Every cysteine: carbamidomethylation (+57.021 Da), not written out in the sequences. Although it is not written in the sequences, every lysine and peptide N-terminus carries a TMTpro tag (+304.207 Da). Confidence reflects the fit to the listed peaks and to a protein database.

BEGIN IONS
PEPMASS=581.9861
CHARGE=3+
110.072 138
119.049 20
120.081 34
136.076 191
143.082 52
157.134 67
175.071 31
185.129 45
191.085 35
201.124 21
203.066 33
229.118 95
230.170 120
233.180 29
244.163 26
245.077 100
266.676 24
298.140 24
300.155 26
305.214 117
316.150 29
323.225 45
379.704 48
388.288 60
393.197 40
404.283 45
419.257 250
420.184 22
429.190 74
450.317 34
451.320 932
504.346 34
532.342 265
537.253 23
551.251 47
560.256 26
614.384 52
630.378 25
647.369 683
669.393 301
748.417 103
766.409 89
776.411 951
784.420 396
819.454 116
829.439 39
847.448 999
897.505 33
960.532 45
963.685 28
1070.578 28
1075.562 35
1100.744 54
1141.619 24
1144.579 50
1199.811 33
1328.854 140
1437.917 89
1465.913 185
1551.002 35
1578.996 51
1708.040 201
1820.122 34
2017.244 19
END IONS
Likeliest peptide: NLDEAIDSMK
Confidence: confident
Competing matches: none found
PTMs: only the fixed ones
Monoisotopic mass: 1742.9370 Da
Error: -0.3 ppm
Intensity explained: 73%
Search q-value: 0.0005
From protein: Collagen alpha-2(VI) chain (COL6A2, A0A9F2RAC5)
Residues: 674-683
Peak labels:
- int. AI-CO, 157.134
- int. DS-CO, 175.071
- int. AI, 185.129
- int. LD-CO, 201.124
- int. DS, 203.066
- int. LD, 229.118
- int. DE, 245.077
- int. IDS-H2O, 298.140
- int. AID, 300.155
- intact tag, 305.214
- int. IDS, 316.150
- b1, 419.257
- y1, 451.320
- a2, 504.346
- b2, 532.342
- b3, 647.369
- y3, 669.393
- a4, 748.417
- y4-H2O, 766.409
- b4, 776.411
- y4, 784.420
- a5, 819.454
- b5-H2O, 829.439
- b5, 847.448
- y5, 897.505
- b6, 960.532
- b7, 1075.562
- b8-H2O, 1144.579

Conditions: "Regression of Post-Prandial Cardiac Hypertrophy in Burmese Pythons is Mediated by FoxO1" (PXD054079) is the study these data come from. The material is from Python bivittatus. The sample: material: heart ventricle tissue; mixed: pooled feeding timepoints (TMT multiplex). The peptides come from proteins digested with trypsin. Data were collected on Q Exactive HF-X. Fragment m/z values are singly charged equivalents where a charge could be assigned, and as recorded otherwise.